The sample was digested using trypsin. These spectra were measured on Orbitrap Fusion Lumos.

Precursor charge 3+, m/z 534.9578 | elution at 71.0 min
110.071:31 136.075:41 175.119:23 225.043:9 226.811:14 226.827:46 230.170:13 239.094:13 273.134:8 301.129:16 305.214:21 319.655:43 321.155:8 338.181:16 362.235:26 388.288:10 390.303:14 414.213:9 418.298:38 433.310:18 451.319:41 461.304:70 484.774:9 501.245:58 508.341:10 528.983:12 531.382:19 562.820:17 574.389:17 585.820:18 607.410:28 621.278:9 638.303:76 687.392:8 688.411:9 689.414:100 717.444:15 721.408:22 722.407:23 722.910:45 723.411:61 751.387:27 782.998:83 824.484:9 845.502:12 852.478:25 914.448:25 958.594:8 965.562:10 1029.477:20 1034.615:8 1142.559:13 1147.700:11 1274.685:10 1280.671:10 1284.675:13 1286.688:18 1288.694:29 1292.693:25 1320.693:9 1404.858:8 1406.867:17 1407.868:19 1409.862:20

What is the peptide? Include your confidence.
[+304.2071]-GVIDYLHYYR [near certain]

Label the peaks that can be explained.
- 110.07: imm H
- 136.08: imm Y
- 175.12: y(1)
- 273.13: internal HY-CO
- 301.13: internal HY
- 305.21: intact tag
- 319.66: y(4) 2+
- 321.16: y(2)-NH3
- 338.18: y(2)
- 362.24: b(1)
- 414.21: internal YLH
- 433.31: a(2)
- 461.30: b(2)
- 501.25: y(3)
- 574.39: b(3)
- 621.28: y(4)-NH3
- 638.30: y(4)
- 689.41: b(4)
- 751.39: y(5)
- 824.48: a(5)
- 852.48: b(5)
- 914.45: y(6)
- 965.56: b(6)
- 1029.48: y(7)
- 1142.56: y(8)

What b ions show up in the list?
b1, b2, b3, b4, b5 and b6.